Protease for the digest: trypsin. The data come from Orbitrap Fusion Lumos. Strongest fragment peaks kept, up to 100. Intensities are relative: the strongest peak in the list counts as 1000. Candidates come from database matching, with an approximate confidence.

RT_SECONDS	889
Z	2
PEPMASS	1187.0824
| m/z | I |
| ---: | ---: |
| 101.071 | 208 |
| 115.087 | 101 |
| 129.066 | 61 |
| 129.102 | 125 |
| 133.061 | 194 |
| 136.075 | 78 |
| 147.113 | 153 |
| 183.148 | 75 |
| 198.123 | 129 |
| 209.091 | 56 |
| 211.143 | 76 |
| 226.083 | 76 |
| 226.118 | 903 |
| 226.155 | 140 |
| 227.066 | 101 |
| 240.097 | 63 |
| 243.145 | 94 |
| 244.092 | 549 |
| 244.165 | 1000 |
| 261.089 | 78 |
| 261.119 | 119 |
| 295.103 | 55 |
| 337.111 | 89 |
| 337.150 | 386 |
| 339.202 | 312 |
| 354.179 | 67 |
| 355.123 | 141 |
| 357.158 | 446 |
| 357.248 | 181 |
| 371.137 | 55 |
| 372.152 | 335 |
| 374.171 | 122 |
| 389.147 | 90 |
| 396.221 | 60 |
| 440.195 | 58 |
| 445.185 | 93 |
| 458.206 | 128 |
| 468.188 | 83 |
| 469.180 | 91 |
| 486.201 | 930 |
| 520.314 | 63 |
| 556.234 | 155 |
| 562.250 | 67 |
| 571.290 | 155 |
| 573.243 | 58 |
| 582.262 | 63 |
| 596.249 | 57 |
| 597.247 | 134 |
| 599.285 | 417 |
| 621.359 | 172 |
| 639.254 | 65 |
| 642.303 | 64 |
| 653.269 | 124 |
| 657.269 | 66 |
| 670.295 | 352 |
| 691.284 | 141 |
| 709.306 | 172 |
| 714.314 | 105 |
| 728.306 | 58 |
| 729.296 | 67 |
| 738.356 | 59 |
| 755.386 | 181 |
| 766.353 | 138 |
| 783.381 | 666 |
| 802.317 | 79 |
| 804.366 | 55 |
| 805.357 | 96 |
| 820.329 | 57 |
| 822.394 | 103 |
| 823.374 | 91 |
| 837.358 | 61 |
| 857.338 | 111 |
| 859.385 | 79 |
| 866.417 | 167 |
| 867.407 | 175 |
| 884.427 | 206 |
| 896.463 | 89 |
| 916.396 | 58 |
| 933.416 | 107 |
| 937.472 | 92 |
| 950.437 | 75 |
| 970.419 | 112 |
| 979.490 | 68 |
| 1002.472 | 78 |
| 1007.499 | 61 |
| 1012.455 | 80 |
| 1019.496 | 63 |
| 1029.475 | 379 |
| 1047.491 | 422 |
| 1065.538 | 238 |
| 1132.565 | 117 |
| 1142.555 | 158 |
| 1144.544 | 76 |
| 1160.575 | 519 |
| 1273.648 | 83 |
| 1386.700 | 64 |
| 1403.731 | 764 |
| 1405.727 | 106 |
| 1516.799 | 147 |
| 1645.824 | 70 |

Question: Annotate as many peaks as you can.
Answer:
101.07,imm Q
129.10,y1-H2O
136.08,imm Y
147.11,y1
226.08,b2-H2O
226.16,y2-H2O
227.07,b2-NH3
244.09,b2
244.17,y2
339.20,int PLQ
354.18,int QQP
355.12,b3-NH3
357.16,int PQM
357.25,y3
371.14,int QME-H2O
372.15,b3
374.17,int MEL
389.15,int QME
396.22,int PLQG
445.19,int GC(cam)NI
486.20,int PQME
520.31,y4
599.29,int PQMEL
621.36,y5
670.30,int PLQGC(cam)N
728.31,b6
857.34,b7
970.42,b8
1065.54,y9
1386.70,y12-NH3
1403.73,y12

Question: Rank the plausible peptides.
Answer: DQQPQMELPLQGC(cam)NITYIPK
Match probability: 0.99